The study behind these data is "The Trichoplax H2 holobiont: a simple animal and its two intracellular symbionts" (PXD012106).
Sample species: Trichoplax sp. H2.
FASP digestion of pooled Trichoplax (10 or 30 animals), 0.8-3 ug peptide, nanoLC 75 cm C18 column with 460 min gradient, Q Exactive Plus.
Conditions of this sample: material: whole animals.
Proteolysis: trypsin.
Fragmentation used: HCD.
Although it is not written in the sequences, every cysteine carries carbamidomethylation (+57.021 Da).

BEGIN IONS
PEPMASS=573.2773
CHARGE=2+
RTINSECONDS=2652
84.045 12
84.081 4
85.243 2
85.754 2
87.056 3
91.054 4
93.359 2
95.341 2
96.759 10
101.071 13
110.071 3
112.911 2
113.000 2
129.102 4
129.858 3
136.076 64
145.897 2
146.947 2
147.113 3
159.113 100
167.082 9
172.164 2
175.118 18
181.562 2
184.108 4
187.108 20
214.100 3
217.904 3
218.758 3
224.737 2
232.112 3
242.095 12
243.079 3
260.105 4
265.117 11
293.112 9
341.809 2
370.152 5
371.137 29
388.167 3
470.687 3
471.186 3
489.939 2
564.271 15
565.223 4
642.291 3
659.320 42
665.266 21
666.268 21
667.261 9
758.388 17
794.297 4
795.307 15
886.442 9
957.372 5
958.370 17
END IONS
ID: QMQVGGNANAR
Confidence: probable, 90%
Elemental formula: C44H76N18O16S | Precursor mass error: -0.6 ppm | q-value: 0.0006 | From protein: Arf-GAP domain-containing protein (TRIADDRAFT_64381, B3SC19) | Location: 80-90 | Observed mass: 1144.540 Da
Fragment assignments:
175.118 y1
659.320 y7
758.388 y8
886.442 y9
260.105 b2
388.167 b3
642.291 y7-17
242.095 b2-18
243.079 b2-17
370.152 b3-18
371.137 b3-17
101.071 a1
232.112 a2
564.271 precursor-18^2
84.045 Q-17 immonium
87.056 N immonium